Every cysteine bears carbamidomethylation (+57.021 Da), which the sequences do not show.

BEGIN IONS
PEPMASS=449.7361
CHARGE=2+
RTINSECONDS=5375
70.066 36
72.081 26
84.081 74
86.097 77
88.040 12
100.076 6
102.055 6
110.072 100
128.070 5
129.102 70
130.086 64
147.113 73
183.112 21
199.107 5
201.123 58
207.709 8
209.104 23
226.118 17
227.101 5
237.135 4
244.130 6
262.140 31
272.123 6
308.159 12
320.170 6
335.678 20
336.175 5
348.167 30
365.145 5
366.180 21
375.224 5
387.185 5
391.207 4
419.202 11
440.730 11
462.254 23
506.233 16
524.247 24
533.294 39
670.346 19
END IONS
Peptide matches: {"EVHASLDK": "99%"}
Modified residues: none
Molecular formula: C38H63N11O14
Theoretical neutral mass: 897.4556 Da
Explained intensity: 86%
Backbone bonds with an ion: 6 of 7
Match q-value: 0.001
Specificity: one end was not made by the enzyme
Order taken from the database: E1-V2
Fragment annotation: 110.072 H immonium, 86.097 L/I immonium, 84.081 K-NH3 immonium, 147.113 y1, 129.102 y1-H2O, 130.086 y1-NH3, 201.123 a2, 533.294 y5, 262.140 y2, 348.167 b3-H2O, 72.081 V immonium, 524.247 b5, 209.104 int(HA), 462.254 y4, 366.180 b3, 335.678 y6^2, 670.346 y6, 506.233 b5-H2O, 88.040 D immonium, 419.202 b4-H2O, 440.730 parent-H2O^2, 102.055 a1, 244.130 y2-H2O, 375.224 y3, 387.185 int(ASLD), 237.135 int(VH)

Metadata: In terms of species, the sample is from Taeniopygia guttata. Gonads dounced in RIPA buffer, 150 µg protein run on NuPAGE gel, 4 molecular-weight fractions per sample, in-gel trypsin digestion, StageTip desalting; EASY-nLC 1200 C18 215-min gradient, Q Exactive HF Top20 DDA, MaxQuant LFQ. The digest was prepared with trypsin. Fragmentation | HCD.